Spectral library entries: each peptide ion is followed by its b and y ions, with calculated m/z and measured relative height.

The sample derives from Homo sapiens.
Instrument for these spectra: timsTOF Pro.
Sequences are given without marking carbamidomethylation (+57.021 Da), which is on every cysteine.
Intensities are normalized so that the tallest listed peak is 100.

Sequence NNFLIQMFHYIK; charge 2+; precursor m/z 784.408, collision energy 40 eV
<pre>
(229.093,68) b2,
(376.162,66) b3,
(423.260,59) y3,
(560.319,100) y4,
(602.330,54) b5,
(707.388,25) y5,
(838.428,48) y6,
(861.429,68) b7,
(966.487,60) y7,
(1079.571,49) y8,
(1192.655,71) y9,
(1339.723,21) y10
</pre>

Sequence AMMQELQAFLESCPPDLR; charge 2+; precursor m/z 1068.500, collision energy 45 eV
<pre>
(288.203,68) y2,
(462.184,63) b4,
(500.283,49) y4,
(591.227,43) b5,
(597.336,88) y5,
(704.311,52) b6,
(757.366,68) y6,
(832.369,100) b7,
(844.398,57) y7,
(903.406,92) b8,
(973.441,54) y8,
(1050.475,25) b9,
(1086.525,32) y9,
(1163.559,29) b10,
(1233.593,41) y10,
(1292.601,45) b11,
(1304.630,8) y11,
(1432.689,18) y12
</pre>

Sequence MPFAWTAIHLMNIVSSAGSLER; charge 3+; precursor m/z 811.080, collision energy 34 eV
<pre>
(504.278,42) y4,
(528.260,52) b9^2+,
(561.299,74) y5,
(632.336,14) y6,
(633.285,50) b5,
(650.323,47) b11^2+,
(707.344,32) b12^2+,
(719.368,37) y7,
(757.393,41) y14^2+,
(763.886,33) b13^2+,
(806.400,43) y8,
(813.935,69) y15^2+,
(899.978,48) y17^2+,
(900.452,27) b16^2+,
(905.469,52) y9,
(964.482,41) b18^2+,
(993.017,31) y18^2+,
(1007.997,38) b19^2+,
(1018.553,27) y10,
(1028.536,50) y19^2+,
(1102.070,100) y20^2+,
(1132.596,49) y11,
(1263.636,33) y12,
(1299.638,42) b11
</pre>

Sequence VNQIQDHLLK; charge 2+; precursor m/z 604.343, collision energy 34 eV
<pre>
(342.177,64) b3,
(510.340,60) y4,
(625.367,100) y5,
(698.347,34) b6,
(753.425,84) y6,
(866.509,51) y7,
(994.568,75) y8,
(1108.611,36) y9
</pre>

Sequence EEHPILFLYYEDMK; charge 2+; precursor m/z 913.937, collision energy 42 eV
<pre>
(278.153,21) y2,
(393.180,12) y3,
(396.151,100) b3,
(522.223,10) y4,
(606.288,14) b5,
(685.286,15) y5,
(719.372,16) b6,
(848.349,19) y6,
(866.441,3) b7,
(961.434,19) y7,
(979.525,18) b8,
(1142.588,16) b9,
(1434.694,20) b11
</pre>

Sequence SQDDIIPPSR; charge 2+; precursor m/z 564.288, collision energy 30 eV
<pre>
(216.098,41) b2,
(331.125,10) b3,
(359.204,47) y3,
(446.152,37) b4,
(456.257,100) y4,
(559.236,44) b5,
(569.341,55) y5,
(672.320,28) b6,
(682.425,49) y6,
(769.373,45) b7,
(797.452,79) y7,
(912.479,54) y8
</pre>

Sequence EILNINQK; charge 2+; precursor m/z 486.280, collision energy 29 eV
<pre>
(243.134,37) b2,
(275.171,29) y2,
(389.214,33) y3,
(502.298,49) y4,
(616.341,100) y5,
(729.425,55) y6,
(842.509,20) y7
</pre>

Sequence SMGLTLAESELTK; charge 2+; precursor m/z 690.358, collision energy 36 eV
<pre>
(276.101,67) b3,
(361.245,39) y3,
(490.233,41) b5,
(490.287,92) y4,
(706.362,100) y6,
(777.399,30) y7,
(890.483,48) y8,
(991.531,55) y9,
(1161.636,5) y11
</pre>